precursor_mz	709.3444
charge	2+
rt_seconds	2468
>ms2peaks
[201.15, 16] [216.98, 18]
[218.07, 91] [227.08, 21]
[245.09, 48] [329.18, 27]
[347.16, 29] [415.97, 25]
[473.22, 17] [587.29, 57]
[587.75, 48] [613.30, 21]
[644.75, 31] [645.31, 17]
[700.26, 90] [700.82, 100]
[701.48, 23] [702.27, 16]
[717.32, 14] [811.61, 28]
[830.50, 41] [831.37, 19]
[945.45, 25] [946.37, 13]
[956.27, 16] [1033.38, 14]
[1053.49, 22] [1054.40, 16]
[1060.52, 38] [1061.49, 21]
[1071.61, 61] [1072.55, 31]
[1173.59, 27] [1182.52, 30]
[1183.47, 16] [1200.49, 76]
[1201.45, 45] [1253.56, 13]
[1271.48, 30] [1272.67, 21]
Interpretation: EDLDDLRVDEAK
How sure: 0.99
Bonds covered: 9 of 11 | Neutral mass: 1416.674 Da | Specificity: one end was not made by the enzyme | Stretches of unproven order: R7-D9
Peak identities: y2 218.07 | y3 347.16 | y6 717.32 | y7 830.50 | y7++ 415.97 | y8 945.45 | y9 1060.52 | y10 1173.59 | y10++ 587.29 | y11++ 644.75 | b2 245.09 | b9 1071.61 | b10 1200.49 | b11 1271.48 | y2-NH3 201.15 | y3-H2O 329.18 | b2-H2O 227.08 | b9-H2O 1053.49 | b10-H2O 1182.52 | b11-H2O 1253.56 | a2 216.98 | b4 or y8++ 473.22 | p-H2O++ 700.26 | y7 iso1 831.37 | y8 iso1 946.37 | y9 iso1 1061.49 | b9 iso1 1072.55 | b10 iso1 1201.45 | b11 iso1 1272.67

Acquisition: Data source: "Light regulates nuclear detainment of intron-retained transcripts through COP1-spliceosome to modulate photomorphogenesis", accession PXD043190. The sample originates from Arabidopsis thaliana. Sample details: genotype: DCS5 overexpression (YFP tag); treatment: immunoprecipitation bait DCS5 (YFP tag). The protease here was trypsin. Spectra were recorded on Orbitrap Fusion using HCD fragmentation. Low-resolution MS/MS; allow 0.5 m/z on fragment masses.